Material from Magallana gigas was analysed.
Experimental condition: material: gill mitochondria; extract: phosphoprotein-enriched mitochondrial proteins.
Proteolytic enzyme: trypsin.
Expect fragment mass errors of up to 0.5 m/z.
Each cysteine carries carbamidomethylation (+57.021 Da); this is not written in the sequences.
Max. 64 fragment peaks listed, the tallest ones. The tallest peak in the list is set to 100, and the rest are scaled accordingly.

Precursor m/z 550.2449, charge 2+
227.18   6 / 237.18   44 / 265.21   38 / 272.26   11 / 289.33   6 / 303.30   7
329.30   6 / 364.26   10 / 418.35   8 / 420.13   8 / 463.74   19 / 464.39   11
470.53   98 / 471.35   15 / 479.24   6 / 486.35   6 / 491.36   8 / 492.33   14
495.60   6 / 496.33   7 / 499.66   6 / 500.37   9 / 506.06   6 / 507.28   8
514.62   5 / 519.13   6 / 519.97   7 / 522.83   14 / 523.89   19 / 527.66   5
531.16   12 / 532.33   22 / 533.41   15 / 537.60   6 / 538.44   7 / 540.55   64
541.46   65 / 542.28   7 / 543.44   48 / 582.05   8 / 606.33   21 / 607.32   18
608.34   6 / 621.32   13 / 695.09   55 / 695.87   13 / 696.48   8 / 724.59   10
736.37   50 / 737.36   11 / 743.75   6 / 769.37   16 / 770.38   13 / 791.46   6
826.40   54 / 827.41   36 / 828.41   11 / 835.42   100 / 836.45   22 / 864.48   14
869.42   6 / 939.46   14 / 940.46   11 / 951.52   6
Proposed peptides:
#1 TYVDNSMNR - near certain
Modifications: none | Mass error: -1.1 ppm | Residues the ladder does not order: T1-Y2, N8-R9
Ions assigned:
227.18   6 = ? / 237.18   44 = a2+ / 265.21   38 = b2+ / 272.26   11 = y2-NH3+ / 289.33   6 = y2+ / 303.30   7 = ?
329.30   6 = ? / 364.26   10 = b3+ / 418.35   8 = y7++ / 420.13   8 = y3+ / 463.74   19 = ? / 464.39   11 = ?
470.53   98 = ? / 471.35   15 = ? / 479.24   6 = b4+ / 486.35   6 = ? / 491.36   8 = ? / 492.33   14 = ?
495.60   6 = ? / 496.33   7 = ? / 499.66   6 = ? / 500.37   9 = ? / 506.06   6 = ? / 507.28   8 = y4+
514.62   5 = ? / 519.13   6 = ? / 519.97   7 = ? / 522.83   14 = ? / 523.89   19 = ? / 527.66   5 = ?
531.16   12 = ? / 532.33   22 = ? / 533.41   15 = ? / 537.60   6 = ? / 538.44   7 = ? / 540.55   64 = ?
541.46   65 = prec-H2O++ / 542.28   7 = ? / 543.44   48 = ? / 582.05   8 = ? / 606.33   21 = ? / 607.32   18 = ?
608.34   6 = ? / 621.32   13 = y5+ / 695.09   55 = ? / 695.87   13 = ? / 696.48   8 = ? / 724.59   10 = ?
736.37   50 = y6+ / 737.36   11 = y6+ 13C / 743.75   6 = ? / 769.37   16 = ? / 770.38   13 = ? / 791.46   6 = ?
826.40   54 = ? / 827.41   36 = ? / 828.41   11 = ? / 835.42   100 = y7+ / 836.45   22 = y7+ 13C / 864.48   14 = ?
869.42   6 = ? / 939.46   14 = ? / 940.46   11 = ? / 951.52   6 = ?